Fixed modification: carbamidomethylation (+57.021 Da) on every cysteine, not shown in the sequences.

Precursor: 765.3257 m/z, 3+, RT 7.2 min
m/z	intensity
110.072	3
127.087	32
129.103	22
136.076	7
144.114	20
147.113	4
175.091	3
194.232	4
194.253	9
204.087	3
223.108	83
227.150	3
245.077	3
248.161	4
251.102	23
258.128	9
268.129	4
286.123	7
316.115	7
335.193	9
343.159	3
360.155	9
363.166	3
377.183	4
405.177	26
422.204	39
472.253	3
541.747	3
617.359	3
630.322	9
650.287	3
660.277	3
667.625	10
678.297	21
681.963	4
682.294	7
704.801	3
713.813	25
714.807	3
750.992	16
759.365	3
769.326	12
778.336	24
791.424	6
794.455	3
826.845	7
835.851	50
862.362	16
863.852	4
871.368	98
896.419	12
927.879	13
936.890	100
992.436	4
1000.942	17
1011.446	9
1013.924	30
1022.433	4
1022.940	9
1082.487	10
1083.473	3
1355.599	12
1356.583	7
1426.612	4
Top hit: (carb)-SYKMADEAGSEADHEGTHSTK
Assignment confidence: 75%
Also possible: SYK(carb)MADEAGSEADHEGTHSTK, 20%
These differ only in where the modification sits.
Source protein: Fibrinogen alpha chain (FGA, P02671)
Taxon: Homo sapiens
Marked peaks for the first candidate: [(147.113, "y1"), (248.161, "y2"), (335.193, "y3"), (472.253, "y4"), (630.322, "y6"), (759.365, "y7"), (896.419, "y8"), (1011.446, "y9"), (1082.487, "y10"), (541.747, "y10²⁺"), (678.297, "y13²⁺"), (1426.612, "y14"), (713.813, "y14²⁺"), (778.336, "y15²⁺"), (835.851, "y16²⁺"), (871.368, "y17²⁺"), (936.890, "y18²⁺"), (1000.942, "y19²⁺"), (667.625, "y19³⁺"), (422.204, "b3"), (129.103, "y1-H2O"), (769.326, "y15-H2O²⁺"), (826.845, "y16-H2O²⁺"), (862.362, "y17-H2O²⁺"), (927.879, "y18-H2O²⁺"), (405.177, "b3-NH3"), (245.077, "int. DE"), (316.115, "int. ADE"), (110.072, "Imm-H"), (136.076, "Imm-Y")]

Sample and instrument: The sample was prepared from Homo sapiens. The digestion used trypsin. Precursors were fragmented using HCD.